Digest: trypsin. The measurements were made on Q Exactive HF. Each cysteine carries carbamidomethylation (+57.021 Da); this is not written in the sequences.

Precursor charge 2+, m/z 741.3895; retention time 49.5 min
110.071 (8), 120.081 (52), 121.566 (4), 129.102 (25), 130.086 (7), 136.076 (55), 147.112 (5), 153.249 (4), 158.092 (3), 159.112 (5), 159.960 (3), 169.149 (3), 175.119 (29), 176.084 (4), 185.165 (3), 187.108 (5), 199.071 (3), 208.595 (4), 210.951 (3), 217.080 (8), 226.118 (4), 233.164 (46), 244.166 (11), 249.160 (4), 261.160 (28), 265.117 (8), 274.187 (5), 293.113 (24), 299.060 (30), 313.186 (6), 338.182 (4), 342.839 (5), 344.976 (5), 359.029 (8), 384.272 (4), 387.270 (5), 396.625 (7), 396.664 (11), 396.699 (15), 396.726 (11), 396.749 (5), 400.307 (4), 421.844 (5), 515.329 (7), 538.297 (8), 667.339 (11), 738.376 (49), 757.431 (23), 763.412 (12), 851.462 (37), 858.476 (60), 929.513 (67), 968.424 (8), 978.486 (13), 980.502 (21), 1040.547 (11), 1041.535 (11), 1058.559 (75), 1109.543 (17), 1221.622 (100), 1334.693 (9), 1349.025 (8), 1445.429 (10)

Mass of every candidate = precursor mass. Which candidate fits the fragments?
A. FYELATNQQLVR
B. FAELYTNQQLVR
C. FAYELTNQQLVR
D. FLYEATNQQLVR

It is D, FLYEATNQQLVR. Matched b and y ions by option: 8 for A, 7 for B, 7 for C and 11 for D.

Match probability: 0.99
Identified fragments:
- Imm-F, 120.081
- Imm-Y, 136.076
- y1-NH3, 158.092
- y1, 175.119
- a2, 233.164
- b2, 261.160
- YE-CO internal, 265.117
- y2, 274.187
- YE internal, 293.113
- y3, 387.270
- y4, 515.329
- y6, 757.431
- y7, 858.476
- y8, 929.513
- y9-H2O, 1040.547
- y9-NH3, 1041.535
- y9, 1058.559
- y10, 1221.622
- y11, 1334.693
Another precursor seems to contribute: GVSEEELAEVTYR, charge 2, m/z 741.36; its peaks: y2 338.182, y4 538.297, y5 667.339, y6 738.376, y7 851.462, y8 980.502, y9 1109.543